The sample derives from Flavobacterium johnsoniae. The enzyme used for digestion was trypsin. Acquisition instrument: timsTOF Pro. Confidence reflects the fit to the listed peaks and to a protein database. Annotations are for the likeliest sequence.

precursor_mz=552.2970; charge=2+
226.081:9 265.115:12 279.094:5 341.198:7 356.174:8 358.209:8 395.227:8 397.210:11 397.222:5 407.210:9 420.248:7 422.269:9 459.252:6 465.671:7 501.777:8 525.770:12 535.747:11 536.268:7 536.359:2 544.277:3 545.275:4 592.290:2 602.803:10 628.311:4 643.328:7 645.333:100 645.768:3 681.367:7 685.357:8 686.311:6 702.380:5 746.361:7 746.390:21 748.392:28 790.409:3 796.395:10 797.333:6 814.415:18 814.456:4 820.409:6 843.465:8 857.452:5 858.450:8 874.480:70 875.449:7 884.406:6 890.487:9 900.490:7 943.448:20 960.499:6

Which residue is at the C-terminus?
Arginine, R.

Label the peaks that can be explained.
645.333 y5, 746.390 y6 +T, 874.480 y7 +K, 501.777 y8 2+ +Q, 358.209 b3 +TQK, 459.252 b4 +T, 685.357 b6 +PE, 628.311 y5-NH3, 857.452 y7-NH3

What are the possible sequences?
TQKTPELMR (secure)

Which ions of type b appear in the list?
b3, b4 and b6.